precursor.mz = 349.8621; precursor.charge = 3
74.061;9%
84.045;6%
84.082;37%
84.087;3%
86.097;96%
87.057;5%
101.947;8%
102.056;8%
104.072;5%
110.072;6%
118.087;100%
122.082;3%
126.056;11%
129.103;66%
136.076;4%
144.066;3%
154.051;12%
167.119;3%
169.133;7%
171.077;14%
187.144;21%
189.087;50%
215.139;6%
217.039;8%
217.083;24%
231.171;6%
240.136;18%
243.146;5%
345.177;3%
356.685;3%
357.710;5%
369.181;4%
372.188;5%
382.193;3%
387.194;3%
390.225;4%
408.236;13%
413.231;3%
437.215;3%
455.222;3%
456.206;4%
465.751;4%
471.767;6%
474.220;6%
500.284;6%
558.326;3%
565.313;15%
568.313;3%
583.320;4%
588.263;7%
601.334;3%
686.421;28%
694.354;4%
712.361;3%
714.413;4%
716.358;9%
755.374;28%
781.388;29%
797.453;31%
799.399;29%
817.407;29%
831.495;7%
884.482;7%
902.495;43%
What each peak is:
74.061 imm. T
84.045 imm. E-H2O
84.082 imm. K-NH3
86.097 imm. L/I
87.057 imm. N
102.056 imm. E
118.087 y1
187.144 internal TI-CO
189.087 a2
215.139 internal TI
217.083 b2
231.171 y2
243.146 internal NK
345.177 b3
372.188 internal KEN
456.206 b4-H2O
465.751 b8++
471.767 y8-H2O++
474.220 b4
500.284 internal KENK
588.263 b5
716.358 b6
799.399 b7-H2O
817.407 b7
831.495 y7
Putative peptide: SEKENKTIV [confident]
PTMs: none; Share of listed intensity explained: 54%; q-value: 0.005; From protein: Probable ATP-dependent RNA helicase DDX5 (DDX5, P17844); Position in protein: 338-346; Organism: Homo sapiens

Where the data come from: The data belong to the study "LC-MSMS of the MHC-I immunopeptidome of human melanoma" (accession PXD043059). Organism of origin: Homo sapiens. Sample details: extract: MHC class I immunoprecipitated peptides. Proteolytic digestion was not part of the sample preparation. The spectra were recorded on orbitrap.